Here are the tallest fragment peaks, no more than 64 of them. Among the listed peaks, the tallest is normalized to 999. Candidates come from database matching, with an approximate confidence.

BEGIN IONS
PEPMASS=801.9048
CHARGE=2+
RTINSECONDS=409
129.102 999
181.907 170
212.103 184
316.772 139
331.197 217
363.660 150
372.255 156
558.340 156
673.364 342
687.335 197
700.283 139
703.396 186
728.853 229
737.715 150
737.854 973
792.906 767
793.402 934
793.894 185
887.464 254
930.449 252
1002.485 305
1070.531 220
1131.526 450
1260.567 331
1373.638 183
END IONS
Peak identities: 331.197 y3+ +PSK, 558.340 y5+ +RA, 673.364 y6+ +D, 887.464 y8+ +VD, 1002.485 y9+ +D, 1131.526 y10+ +E, 1260.567 y11+ +E, 1373.638 y12+ +L, 687.335 y12++, 737.854 y13++ +T, 930.449 b8+, 728.853 b13++, 129.102 y1-H2O+, 792.906 precursor-H2O++, 793.402 precursor-NH3++
Sequences that fit: {"KTLEEDVDDRAPSK": "99%"}
Modified residues: none
Monoisotopic mass: 1601.7897 Da
Error: +3.3 ppm
Matched intensity: 80%
Backbone bonds with an ion: 10 of 13
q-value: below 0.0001
Precursor neutral mass: 1601.795 Da
Residues the ladder does not order: V7-D8, R10-A11, P12-S13

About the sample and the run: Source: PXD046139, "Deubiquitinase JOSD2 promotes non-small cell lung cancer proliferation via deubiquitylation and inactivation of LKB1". Derived from Homo sapiens. Experimental condition: material: cell lysate affinity pull-down. Protein cleavage by trypsin. Instrument: Q Exactive Plus; fragmentation: HCD.